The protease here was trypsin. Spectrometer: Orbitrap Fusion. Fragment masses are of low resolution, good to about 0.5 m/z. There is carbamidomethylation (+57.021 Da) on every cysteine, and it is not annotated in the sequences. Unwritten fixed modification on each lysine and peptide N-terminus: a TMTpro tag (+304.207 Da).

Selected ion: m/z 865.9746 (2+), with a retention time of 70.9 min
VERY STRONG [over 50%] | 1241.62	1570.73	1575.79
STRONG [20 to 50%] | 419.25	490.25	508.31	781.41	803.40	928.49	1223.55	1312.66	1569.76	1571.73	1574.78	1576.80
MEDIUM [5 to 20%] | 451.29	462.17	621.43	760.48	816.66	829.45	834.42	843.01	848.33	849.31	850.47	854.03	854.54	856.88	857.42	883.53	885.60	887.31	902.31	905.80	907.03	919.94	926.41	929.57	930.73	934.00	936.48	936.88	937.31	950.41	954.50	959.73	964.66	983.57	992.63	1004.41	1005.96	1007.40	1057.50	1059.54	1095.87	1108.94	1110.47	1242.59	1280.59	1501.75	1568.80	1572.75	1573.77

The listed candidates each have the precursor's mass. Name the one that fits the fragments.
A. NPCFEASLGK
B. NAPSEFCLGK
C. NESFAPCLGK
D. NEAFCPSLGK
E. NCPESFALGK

(B)

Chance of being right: 0.99
Annotated peaks: b(1) = 419.25; y(1) = 451.29; a(2) = 462.17; b(2) = 490.25; y(2) = 508.31; y(3) = 621.43; y(4) = 781.41; b(5) = 803.40; precursor-H2O 2+ = 856.88; y(5) = 928.49; y(5) M+1 = 929.57; b(6) = 950.41; y(6) = 1057.50; b(7) = 1110.47; b(8) = 1223.55; y(8) = 1241.62; y(8) M+1 = 1242.59; b(9) = 1280.59; y(9) = 1312.66